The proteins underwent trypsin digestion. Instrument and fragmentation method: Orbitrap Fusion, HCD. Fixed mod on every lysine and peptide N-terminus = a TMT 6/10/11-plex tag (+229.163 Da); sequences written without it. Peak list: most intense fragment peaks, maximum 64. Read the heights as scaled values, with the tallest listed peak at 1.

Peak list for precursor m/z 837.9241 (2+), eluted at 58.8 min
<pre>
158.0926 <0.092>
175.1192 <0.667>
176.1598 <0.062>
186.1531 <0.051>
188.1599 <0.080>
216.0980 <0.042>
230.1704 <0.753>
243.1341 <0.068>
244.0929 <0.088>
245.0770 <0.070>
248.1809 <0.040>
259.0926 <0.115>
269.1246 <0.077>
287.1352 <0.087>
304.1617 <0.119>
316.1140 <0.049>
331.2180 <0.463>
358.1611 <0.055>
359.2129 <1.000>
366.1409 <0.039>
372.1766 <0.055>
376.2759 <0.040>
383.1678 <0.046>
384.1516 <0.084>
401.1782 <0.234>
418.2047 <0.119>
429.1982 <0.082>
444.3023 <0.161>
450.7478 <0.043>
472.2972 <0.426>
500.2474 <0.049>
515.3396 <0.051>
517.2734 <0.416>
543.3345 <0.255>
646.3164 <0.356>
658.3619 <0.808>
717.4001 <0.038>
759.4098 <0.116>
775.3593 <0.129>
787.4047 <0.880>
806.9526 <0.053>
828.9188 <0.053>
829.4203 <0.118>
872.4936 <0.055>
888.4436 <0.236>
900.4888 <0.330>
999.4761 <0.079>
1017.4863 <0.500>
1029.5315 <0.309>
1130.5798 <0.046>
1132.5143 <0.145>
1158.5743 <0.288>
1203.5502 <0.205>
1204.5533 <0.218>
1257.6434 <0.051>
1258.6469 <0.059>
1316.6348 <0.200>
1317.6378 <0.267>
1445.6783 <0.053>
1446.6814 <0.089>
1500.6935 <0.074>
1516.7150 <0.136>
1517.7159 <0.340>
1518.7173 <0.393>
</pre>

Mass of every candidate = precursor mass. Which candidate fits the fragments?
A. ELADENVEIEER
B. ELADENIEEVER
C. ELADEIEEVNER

C

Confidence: 99%
Identified fragments: y1-NH3 at 158.0926, y1 at 175.1192, int. NE-CO at 216.0980, whole tag at 230.1704, int. EI at 243.1341, int. NE at 244.0929, int. DE at 245.0770, int. EE at 259.0926, y2-NH3 at 287.1352, y2 at 304.1617, int. ADE at 316.1140, a1 at 331.2180, int. DEI at 358.1611, b1 at 359.2129, int. EIE at 372.1766, y3-NH3 at 401.1782, y3 at 418.2047, int. LADE at 429.1982, a2 at 444.3023, b2 at 472.2972, y4-NH3 at 500.2474, a3 at 515.3396, y4 at 517.2734, b3 at 543.3345, y5 at 646.3164, b4 at 658.3619, a5 at 759.4098, y6 at 775.3593, b5 at 787.4047, precursor-H2O^2+ at 828.9188, a6 at 872.4936, y7 at 888.4436, b6 at 900.4888, y8-H2O at 999.4761, y8 at 1017.4863, b7 at 1029.5315, a8 at 1130.5798, y9 at 1132.5143, b8 at 1158.5743, y10 at 1203.5502, y10 iso1 at 1204.5533, b9 at 1257.6434, b9 iso1 at 1258.6469, y11 at 1316.6348, y11 iso1 at 1317.6378